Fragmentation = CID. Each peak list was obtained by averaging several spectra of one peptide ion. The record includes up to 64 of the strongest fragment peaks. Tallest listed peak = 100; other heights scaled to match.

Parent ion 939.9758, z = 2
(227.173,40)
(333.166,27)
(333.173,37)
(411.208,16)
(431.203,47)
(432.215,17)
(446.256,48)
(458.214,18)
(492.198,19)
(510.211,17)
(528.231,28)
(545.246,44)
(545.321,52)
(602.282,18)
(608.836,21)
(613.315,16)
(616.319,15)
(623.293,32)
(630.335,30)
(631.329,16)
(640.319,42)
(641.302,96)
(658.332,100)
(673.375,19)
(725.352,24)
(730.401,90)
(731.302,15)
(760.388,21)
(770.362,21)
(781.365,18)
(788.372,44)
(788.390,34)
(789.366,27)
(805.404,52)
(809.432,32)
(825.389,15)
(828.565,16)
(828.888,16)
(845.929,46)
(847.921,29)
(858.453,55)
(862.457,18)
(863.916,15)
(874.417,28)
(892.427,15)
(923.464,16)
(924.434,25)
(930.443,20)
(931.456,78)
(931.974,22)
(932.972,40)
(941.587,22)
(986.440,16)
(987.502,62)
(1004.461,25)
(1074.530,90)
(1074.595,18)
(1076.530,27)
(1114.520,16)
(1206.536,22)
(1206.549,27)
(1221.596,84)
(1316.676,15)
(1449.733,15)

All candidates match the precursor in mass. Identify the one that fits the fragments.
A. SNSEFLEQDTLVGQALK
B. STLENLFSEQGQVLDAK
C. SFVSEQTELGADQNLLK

The answer is B. Matching b and y ions: 0 for A, 17 for B and 2 for C.

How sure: 99%
Identified fragments:
y3+	333.173
b4+	431.203
y4+	446.256
int(TLEN)	458.214
int(FSEQ)	492.198
b5-NH3+	528.231
b5+	545.246
y5+	545.321
y11-H2O++	602.282
a6+	630.335
a6+ M+1	631.329
b6-H2O+	640.319
b6-NH3+	641.302
b6+	658.332
y6+	673.375
y7+	730.401
b7-NH3+	788.390
y14++	789.366
b7+	805.404
y15++	845.929
y8+	858.453
b8-H2O+	874.417
b8+	892.427
prec-NH3++	931.456
y9+	987.502
b9-NH3+	1004.461
y10+	1074.530
b11+	1206.549
y11+	1221.596
y12-H2O+	1316.676